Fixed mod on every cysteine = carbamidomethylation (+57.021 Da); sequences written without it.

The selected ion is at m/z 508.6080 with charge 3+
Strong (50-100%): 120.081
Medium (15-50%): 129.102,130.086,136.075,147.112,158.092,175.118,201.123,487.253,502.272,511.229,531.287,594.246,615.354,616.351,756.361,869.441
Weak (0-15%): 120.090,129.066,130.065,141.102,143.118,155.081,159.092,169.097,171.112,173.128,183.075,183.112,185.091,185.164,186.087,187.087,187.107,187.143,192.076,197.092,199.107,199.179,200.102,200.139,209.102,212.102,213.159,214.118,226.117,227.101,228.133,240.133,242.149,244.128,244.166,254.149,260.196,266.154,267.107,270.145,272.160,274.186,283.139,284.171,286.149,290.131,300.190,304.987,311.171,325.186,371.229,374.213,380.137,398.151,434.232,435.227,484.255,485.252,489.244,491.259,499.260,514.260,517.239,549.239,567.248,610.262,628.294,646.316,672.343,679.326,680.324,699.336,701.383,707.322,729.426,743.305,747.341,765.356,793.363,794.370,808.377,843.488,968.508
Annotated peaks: {"147.112": "y1 +K", "284.171": "y2 +H", "499.260": "y4 +SQ", "628.294": "y5 +E", "699.336": "y6 +A", "756.361": "y7 +G", "869.441": "y8 +L", "435.227": "y8 2+", "968.508": "y9 +V", "214.118": "b2 +VN", "129.102": "y1-H2O", "130.086": "y1-NH3", "197.092": "b2-NH3"}
Suggested sequence: VNAASLVLGAESQHK - highly likely
Formula: C65H110N20O22; Monoisotopic mass: 1522.8104 Da; Precursor error: -5.4 ppm; Matched intensity: 17%; Backbone bonds with an ion: 9 of 14; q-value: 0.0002; Source protein: Abnormal spindle-like microcephaly-associated protein homolog (Aspm, Q8CJ27); Residues: 693-707; Stretches of unproven order: V1-N2, A3-L6, S12-Q13
Looks chimeric with: HEMLPANLIQAQR, 3+, precursor 507.60. Ions: y1 175.118, b2 267.107, y3 374.213, b3 398.151, y4 502.272, b4 511.229, y5 615.354, b6 679.326, b7 793.363

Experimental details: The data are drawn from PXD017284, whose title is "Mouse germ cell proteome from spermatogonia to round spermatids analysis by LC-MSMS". Source species: Mus musculus. Conditions of this sample: material: male germ cells; fraction: fraction 3. The peptides come from proteins digested with trypsin. Recorded with HCD fragmentation (instrument: Q Exactive HF).